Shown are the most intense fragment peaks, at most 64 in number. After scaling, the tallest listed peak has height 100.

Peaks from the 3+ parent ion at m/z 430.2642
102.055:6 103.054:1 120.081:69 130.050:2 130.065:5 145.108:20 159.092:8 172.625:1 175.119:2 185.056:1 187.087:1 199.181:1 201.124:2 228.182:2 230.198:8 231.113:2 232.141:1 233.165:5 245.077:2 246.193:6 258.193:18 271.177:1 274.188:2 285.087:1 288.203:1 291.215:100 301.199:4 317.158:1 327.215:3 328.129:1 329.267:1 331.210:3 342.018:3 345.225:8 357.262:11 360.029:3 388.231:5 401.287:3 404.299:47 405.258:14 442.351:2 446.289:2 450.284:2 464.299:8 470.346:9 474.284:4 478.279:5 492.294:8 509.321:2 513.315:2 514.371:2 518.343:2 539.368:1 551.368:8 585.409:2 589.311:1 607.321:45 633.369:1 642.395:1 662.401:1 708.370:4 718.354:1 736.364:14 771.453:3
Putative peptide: [+144.1021]-LVLWDINK[+144.1021] (confidence 0.90)
Modified residues: an iTRAQ 4-plex tag on the N-terminus and an iTRAQ 4-plex tag on K8
Chemical formula: C56[13C]6H101N13[15N]2O14
Calculated mass: 1287.7794 Da
Precursor error: -6.7 ppm
Backbone bonds with an ion: 7 of 7
Fragment assignments:
102.055 6 ?
103.054 1 ?
120.081 69 ?
130.050 2 ?
130.065 5 ?
145.108 20 whole tag
159.092 8 imm(W)
172.625 1 ?
175.119 2 ?
185.056 1 ?
187.087 1 ?
199.181 1 ?
201.124 2 ?
228.182 2 ?
230.198 8 a1
231.113 2 ?
232.141 1 ?
233.165 5 ?
245.077 2 ?
246.193 6 ?
258.193 18 b1
271.177 1 ?
274.188 2 y1-NH3
285.087 1 ?
288.203 1 ?
291.215 100 y1
301.199 4 ?
317.158 1 ?
327.215 3 ?
328.129 1 ?
329.267 1 a2
331.210 3 ?
342.018 3 ?
345.225 8 ?
357.262 11 b2
360.029 3 ?
388.231 5 y2-NH3
401.287 3 ?
404.299 47 ?
405.258 14 y2
442.351 2 a3
446.289 2 ?
450.284 2 ?
464.299 8 ?
470.346 9 b3
474.284 4 ?
478.279 5 ?
492.294 8 ?
509.321 2 ?
513.315 2 ?
514.371 2 ?
518.343 2 y3
539.368 1 ?
551.368 8 ?
585.409 2 ?
589.311 1 ?
607.321 45 ?
633.369 1 y4
642.395 1 ?
662.401 1 ?
708.370 4 ?
718.354 1 ?
736.364 14 ?
771.453 3 b5

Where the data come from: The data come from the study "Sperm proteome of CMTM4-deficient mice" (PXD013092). Source organism: Mus musculus. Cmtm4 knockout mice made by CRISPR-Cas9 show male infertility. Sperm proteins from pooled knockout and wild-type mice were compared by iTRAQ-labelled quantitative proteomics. Conditions of this sample: material: sperm; itraq mix: Cmtm4 knockout and wild type. Enzyme: trypsin. For these measurements the instrument was Q Exactive.